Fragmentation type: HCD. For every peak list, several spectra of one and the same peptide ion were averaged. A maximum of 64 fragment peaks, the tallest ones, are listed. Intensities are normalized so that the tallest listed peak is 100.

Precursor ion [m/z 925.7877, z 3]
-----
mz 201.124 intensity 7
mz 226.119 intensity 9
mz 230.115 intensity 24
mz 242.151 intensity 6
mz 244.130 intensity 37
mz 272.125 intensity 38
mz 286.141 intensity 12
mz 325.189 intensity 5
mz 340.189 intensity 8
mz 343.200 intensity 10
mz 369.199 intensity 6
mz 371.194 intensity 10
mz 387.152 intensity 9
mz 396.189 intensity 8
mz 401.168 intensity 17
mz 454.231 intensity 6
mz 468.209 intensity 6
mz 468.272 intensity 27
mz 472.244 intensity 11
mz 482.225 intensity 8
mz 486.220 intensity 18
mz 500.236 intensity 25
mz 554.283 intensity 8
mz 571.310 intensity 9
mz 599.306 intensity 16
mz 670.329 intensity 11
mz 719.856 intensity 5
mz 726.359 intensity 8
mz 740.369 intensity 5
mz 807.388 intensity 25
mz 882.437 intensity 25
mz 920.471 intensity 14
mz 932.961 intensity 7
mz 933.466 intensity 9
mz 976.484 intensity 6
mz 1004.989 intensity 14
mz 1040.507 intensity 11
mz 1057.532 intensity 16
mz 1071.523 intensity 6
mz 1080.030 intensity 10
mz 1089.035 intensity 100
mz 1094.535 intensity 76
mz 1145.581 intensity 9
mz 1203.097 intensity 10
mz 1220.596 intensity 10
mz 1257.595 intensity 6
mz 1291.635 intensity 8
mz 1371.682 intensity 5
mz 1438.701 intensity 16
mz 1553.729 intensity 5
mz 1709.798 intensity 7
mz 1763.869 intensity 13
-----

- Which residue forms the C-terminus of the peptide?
  R (arginine).

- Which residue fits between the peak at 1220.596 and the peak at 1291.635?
  Measured gap 71.039 versus residue mass 71.037: a match to alanine (A).

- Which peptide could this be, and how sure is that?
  {"GDVVDLPAGSTPLDFAYHIHSDVGHR": "99%"}

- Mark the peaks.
  226.119: int. PAG
244.130: a3
272.125: b3
286.141: int. STP
343.200: a4
369.199: y3
371.194: b4
468.209: b5-H2O
468.272: y4
486.220: b5
571.310: a6
599.306: b6
670.329: y6
719.856: y12++
807.388: y7
882.437: y15++
920.471: y8
932.961: y16++
933.466: y16++ 13C
976.484: y17++
1004.989: y18++
1040.507: y19++
1057.532: y9
1080.030: y20-H2O++
1089.035: y20++
1145.581: y21++
1203.097: y22++
1220.596: y10
1291.635: y11
1438.701: y12
1553.729: y13
1763.869: y15

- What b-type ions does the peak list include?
  b3, b4, b5 and b6.

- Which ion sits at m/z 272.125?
  For m/z 272.125, the assignment is b3: the first 3 residues (GDV), charge 1+.

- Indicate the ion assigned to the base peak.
  m/z 1089.035 represents y20++, namely the last 20 residues (PAGSTPLDFAYHIHSDVGHR), charge 2+.